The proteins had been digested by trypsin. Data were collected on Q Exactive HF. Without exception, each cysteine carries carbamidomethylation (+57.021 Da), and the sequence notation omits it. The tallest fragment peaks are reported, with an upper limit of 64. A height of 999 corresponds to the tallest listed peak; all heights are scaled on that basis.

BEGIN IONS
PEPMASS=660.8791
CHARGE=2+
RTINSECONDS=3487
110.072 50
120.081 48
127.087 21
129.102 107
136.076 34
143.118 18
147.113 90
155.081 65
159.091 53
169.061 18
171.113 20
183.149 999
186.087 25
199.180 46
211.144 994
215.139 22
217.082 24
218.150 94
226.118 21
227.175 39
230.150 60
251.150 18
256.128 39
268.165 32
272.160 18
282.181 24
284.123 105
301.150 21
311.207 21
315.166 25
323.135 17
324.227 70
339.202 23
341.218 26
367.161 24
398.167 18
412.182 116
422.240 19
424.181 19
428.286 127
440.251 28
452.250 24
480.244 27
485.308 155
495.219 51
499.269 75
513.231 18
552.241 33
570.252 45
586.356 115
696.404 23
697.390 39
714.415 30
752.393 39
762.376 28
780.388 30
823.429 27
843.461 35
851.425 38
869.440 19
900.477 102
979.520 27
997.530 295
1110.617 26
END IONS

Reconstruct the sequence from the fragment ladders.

A neutral mass of 1319.744 Da follows from the precursor at m/z 660.8791 with charge 2+.

y series | from C-terminus | start H2O + H+ (19.018):
y1 147.113: +128.095 = K
y2 218.150: +71.037 = A
y4 428.286: +210.136 = a mass that would fit L/I + P
y5 485.308: +57.022 = G
y6 586.356: +101.048 = T
y7 714.415: +128.059 = Q
y8 843.461: +129.046 = E
y9 900.477: +57.016 = G
y10 997.530: +97.053 = P
y11 1110.617: +113.087 = L/I
MH+ minus the last y ion: 210.13 = a mass that would fit L/I + P

Reading the b ions from the N-terminus, with a proton (1.007) as the start:
b2 211.144: +210.137 = a mass that would fit L/I + P
b3 324.227: +113.083 = L/I

These singly charged ions give only part of the sequence: [210.137]LPGEQTG[210.136]AK. L stands for leucine or isoleucine, which have the same mass.

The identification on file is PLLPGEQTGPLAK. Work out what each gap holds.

210.137: PL, 210.137 by calculation
210.136: PL, 210.137 by calculation
Calculated mass 1319.745 Da; observed 1319.744 Da.

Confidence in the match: 99%
Marked peaks: y1 +K (147.113), y2 +A (218.150), y4 +PL (428.286), y5 +G (485.308), y6 +T (586.356), y7 +Q (714.415), y8 +E (843.461), y9 +G (900.477), y10 +P (997.530), y10 2+ (499.269), y11 +L (1110.617), b2 +PL (211.144), b3 +L (324.227), y1-H2O (129.102), y7-H2O (696.404), y7-NH3 (697.390), y10-H2O (979.520), a2 (183.149), int. PG-CO (127.087), int. PG (155.081), int. LL-CO (199.180), int. LL (227.175), int. TGP (256.128), int. LPG (268.165), int. PLA (282.181), int. PGE (284.123), int. GPLA (339.202), int. PGEQ (412.182), int. PGEQT (513.231), int. PGEQTG (570.252)